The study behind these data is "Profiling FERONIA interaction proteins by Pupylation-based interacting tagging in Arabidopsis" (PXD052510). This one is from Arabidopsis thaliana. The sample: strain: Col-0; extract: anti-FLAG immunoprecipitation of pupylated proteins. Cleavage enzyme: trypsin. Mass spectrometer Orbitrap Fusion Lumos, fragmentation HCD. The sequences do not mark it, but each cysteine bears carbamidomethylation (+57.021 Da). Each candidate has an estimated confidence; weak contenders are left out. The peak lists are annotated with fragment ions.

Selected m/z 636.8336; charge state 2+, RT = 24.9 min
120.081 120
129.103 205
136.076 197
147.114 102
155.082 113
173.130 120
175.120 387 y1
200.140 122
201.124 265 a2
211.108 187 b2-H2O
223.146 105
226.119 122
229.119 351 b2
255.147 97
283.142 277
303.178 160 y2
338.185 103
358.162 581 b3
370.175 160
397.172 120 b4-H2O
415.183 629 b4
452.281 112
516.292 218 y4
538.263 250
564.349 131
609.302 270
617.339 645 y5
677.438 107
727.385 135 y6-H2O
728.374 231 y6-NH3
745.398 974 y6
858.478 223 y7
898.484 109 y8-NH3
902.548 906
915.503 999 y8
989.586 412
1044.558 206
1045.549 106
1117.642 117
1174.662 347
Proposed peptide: (fo)-SLEGLQTNVQR (highly likely, 85%) or other (less likely, 15%)
Mods: formylation on the N-terminus
Elemental formula: C52H89N17O20
Precursor mass error: +4.5 ppm
Intensity explained: 56%
Bonds covered: 8 of 10
Neutral mass: 1271.653 Da
Residues the ladder does not order: S1-L2, N8-V9